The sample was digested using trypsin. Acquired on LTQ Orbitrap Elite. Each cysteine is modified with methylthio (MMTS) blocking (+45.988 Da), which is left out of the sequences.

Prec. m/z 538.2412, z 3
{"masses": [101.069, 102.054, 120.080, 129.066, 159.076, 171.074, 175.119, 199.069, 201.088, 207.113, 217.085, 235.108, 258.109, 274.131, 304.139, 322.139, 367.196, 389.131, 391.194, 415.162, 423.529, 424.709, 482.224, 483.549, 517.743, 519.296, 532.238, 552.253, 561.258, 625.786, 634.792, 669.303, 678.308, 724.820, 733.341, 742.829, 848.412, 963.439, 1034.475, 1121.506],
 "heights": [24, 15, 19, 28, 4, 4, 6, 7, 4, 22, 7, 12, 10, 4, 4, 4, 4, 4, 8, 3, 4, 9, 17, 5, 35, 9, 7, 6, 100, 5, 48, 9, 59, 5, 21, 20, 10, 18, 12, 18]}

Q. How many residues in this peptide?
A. It has 15 residues.

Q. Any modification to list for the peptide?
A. No modification to report.

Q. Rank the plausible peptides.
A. GAESFSADDVDKSER
Confidence: very high
Next best: none

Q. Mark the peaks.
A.
| m/z | ion |
|---|---|
| 101.069 | a2 |
| 102.054 | Imm-E |
| 120.080 | Imm-F |
| 129.066 | b2 |
| 159.076 | SA internal |
| 175.119 | y1 |
| 201.088 | AE internal |
| 207.113 | SF-CO internal |
| 235.108 | SF internal |
| 258.109 | b3 |
| 322.139 | SFS internal |
| 367.196 | y6^2+ |
| 389.131 | SADD internal |
| 391.194 | y3 |
| 424.709 | y7^2+ |
| 482.224 | y8^2+ |
| 517.743 | y9^2+ |
| 532.238 | precursor-H2O^3+ |
| 552.253 | y10-H2O^2+ |
| 561.258 | y10^2+ |
| 625.786 | y11-H2O^2+ |
| 634.792 | y11^2+ |
| 669.303 | y12-H2O^2+ |
| 678.308 | y12^2+ |
| 742.829 | y13^2+ |
| 848.412 | y7 |
| 963.439 | y8 |
| 1034.475 | y9 |
| 1121.506 | y10 |